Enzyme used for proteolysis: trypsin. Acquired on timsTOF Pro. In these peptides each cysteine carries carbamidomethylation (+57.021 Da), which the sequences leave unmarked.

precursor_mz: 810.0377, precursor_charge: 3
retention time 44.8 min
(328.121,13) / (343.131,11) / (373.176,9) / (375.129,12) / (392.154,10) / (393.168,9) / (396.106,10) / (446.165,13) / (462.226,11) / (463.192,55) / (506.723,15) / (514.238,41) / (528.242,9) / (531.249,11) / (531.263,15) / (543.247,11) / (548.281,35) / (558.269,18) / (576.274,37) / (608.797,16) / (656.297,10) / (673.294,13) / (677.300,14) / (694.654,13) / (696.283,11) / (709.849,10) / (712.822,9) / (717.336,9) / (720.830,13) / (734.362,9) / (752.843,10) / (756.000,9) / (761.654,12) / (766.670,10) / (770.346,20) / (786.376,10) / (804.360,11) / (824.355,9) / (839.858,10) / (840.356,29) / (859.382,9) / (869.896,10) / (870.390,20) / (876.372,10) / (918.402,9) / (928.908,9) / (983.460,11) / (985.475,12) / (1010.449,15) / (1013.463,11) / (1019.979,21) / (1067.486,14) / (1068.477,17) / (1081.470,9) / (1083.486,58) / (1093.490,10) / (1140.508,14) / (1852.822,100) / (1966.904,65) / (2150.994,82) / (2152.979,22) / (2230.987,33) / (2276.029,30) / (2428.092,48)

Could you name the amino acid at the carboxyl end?
R, that is, arginine.

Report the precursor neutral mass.
The calculation (m/z − 1.00728) × 3 returns 2427.091 Da.

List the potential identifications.
YNNAINANNNLEATAYYSHDR (99%)

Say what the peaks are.
1852.822 is y16, 2150.994 is y19, 1083.486 is y9, 463.192 is b4, 2428.092 is precursor, 514.238 is y4, 576.274 is b5, 548.281 is a5, 840.356 is y6, 870.390 is y15++ 13C, 558.269 is b5-H2O, 1010.449 is y18-NH3++, 506.723 is y8++, 1067.486 is y19-NH3++, 677.300 is y5, 673.294 is b6-NH3, 446.165 is b4-NH3, 375.129 is b3-NH3, 983.460 is y17++, 804.360 is precursor-NH3+++, 392.154 is b3, 869.896 is y15++, 918.402 is y16-NH3++

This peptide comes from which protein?
TonB-dependent Receptor Plug Domain (SAMN05444388_101504, A0A1M5GPF1), residues 439 to 459.

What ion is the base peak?
That's y16 at m/z 1852.822, in other words the last 16 residues (NANNNLEATAYYSHDR), charge 1+.

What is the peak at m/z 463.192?
For m/z 463.192, the assignment is b4: the first 4 residues (YNNA), charge 1+.